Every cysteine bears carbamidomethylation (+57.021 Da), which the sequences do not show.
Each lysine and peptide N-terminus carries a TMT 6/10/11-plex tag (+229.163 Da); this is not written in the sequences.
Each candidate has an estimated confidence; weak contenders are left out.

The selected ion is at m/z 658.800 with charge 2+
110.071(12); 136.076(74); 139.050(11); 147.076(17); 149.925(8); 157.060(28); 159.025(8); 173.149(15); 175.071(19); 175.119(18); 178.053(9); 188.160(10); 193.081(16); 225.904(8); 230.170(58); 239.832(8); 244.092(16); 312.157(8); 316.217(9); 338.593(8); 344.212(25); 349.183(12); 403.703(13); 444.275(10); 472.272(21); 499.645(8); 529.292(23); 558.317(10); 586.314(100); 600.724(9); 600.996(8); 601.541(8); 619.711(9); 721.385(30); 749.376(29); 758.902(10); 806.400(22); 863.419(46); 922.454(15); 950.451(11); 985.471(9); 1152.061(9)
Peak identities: 136.076 (imm Y), 175.071 (y2-H2O), 193.081 (y2), 230.170 (intact tag), 316.217 (a1), 344.212 (b1), 444.275 (a2), 472.272 (b2), 529.292 (b3), 558.317 (a4), 586.314 (b4), 721.385 (a5), 749.376 (b5), 806.400 (b6), 863.419 (b7), 922.454 (a8), 950.451 (b8)
Candidate: NQGGYGGSSSSS (prob. 0.99)
Modifications: only the fixed ones
Chemical formula: C49[13C]4H82N15[15N]O23
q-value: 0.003
Precursor neutral mass: 1315.585 Da
Termini: one end was not made by the enzyme
Order not shown by the fragments: none

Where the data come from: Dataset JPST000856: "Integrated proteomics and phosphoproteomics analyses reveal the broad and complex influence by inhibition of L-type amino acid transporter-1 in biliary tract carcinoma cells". Sample organism: Homo sapiens. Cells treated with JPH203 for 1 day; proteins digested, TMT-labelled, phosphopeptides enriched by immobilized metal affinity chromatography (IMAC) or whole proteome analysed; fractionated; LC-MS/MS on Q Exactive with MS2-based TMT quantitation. Sample details: strain: KKU-055; material: biliary tract cancer cells; extract: whole proteome. The proteins were cleaved with trypsin. Data were collected on Q Exactive.